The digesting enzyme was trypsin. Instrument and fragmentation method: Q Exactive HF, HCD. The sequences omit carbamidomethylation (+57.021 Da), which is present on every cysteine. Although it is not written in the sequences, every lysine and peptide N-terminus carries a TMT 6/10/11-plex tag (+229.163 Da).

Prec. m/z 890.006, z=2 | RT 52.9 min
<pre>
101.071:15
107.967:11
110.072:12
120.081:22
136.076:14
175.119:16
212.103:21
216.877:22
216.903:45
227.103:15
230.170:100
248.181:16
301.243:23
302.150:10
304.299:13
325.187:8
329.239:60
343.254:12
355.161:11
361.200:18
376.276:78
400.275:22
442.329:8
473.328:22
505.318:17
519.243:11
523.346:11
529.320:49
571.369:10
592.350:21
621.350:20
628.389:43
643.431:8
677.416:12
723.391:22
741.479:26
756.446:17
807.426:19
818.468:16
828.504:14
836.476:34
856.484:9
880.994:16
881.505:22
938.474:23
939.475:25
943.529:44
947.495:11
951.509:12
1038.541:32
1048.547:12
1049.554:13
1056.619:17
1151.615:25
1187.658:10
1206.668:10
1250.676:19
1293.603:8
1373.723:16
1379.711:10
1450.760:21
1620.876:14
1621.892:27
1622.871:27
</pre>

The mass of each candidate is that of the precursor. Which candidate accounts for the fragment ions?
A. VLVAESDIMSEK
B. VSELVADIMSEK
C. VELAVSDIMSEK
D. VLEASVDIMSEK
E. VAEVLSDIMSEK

E

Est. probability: 99%
Ions assigned:
  376.276 y1
  505.318 y2
  592.350 y3
  723.391 y4
  836.476 y5
  951.509 y6
  1038.541 y7
  1151.615 y8
  1250.676 y9
  1379.711 y10
  1450.760 y11
  329.239 b1
  400.275 b2
  529.320 b3
  628.389 b4
  741.479 b5
  828.504 b6
  943.529 b7
  1056.619 b8
  1187.658 b9
  818.468 y5-H2O
  301.243 a1
  880.994 precursor-H2O 2+
  881.505 precursor-NH3 2+
  230.170 cleaved tag